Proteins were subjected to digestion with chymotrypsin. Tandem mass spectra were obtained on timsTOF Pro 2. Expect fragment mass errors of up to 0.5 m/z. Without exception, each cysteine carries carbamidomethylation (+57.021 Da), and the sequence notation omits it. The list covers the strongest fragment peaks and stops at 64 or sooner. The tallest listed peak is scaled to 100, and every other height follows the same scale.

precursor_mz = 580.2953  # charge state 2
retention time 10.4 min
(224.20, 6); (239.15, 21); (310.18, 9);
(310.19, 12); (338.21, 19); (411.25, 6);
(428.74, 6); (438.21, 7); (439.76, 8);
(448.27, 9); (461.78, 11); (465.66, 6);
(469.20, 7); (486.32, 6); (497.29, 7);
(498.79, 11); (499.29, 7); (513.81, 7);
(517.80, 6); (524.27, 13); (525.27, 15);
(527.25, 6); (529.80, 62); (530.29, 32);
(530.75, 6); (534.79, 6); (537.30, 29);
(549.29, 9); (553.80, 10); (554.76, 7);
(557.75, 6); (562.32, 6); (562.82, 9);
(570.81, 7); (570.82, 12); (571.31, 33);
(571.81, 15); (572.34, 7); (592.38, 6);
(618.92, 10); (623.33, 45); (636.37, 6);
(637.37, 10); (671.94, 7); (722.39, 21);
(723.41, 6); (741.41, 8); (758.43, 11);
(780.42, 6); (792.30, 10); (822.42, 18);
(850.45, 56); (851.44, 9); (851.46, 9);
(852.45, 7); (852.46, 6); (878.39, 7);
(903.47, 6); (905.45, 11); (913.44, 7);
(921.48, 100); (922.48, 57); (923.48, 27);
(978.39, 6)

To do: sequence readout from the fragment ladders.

The precursor sits at m/z 580.2953 with charge 2+, so the neutral mass is 1158.576 Da.

y series, reading in from the C-terminus, initial value water plus a proton (19.018):
y2 338.21: +319.19 = possibly R + Y
y? 524.27: +186.06 = possibly W, or A + D, or E + G, or S + V
y? 623.33: +99.06 = V
y? 722.39: +99.06 = V
y? 850.45: +128.06 = K/Q
y? 921.48: +71.03 = A
Final y -> MH+: 238.10 = possibly H + T

Here is the b series, read from the N-terminus and starting from a proton (1.007):
b2 239.15: +238.14 = possibly H + T
b3 310.19: +71.04 = A
b4 438.21: +128.02 = K/Q
b5 537.30: +99.09 = V
b6 636.37: +99.07 = V
b? 822.42: +186.05 = possibly W, or A + D, or E + G, or S + V
b? 978.39: +155.97 = R
The whole peptide (MH+ - H2O) lies 163.18 above the last b ion, matching Y

Combined: [238.14]A(K/Q)VV[186.05]RY. These steps give only the mass of each gap.

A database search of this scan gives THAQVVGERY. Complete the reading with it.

238.14 = TH (calculated 238.107)
186.05 = GE (calculated 186.064)
The peptide's calculated mass is 1158.578 Da.

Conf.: 0.99
Fragment matches: {"y2+": 338.21, "y4+": 524.27, "y5+": 623.33, "y6+": 722.39, "y7+": 850.45, "y8+": 921.48, "y9++": 529.80, "b2+": 239.15, "b3+": 310.19, "b4+": 438.21, "b5+": 537.30, "b6+": 636.37, "b8+": 822.42, "b9+": 978.39, "y8-H2O+": 903.47, "precursor-H2O++": 571.31, "y6+ 13C": 723.41, "y7+ 13C": 851.44, "y8+ 13C": 922.48}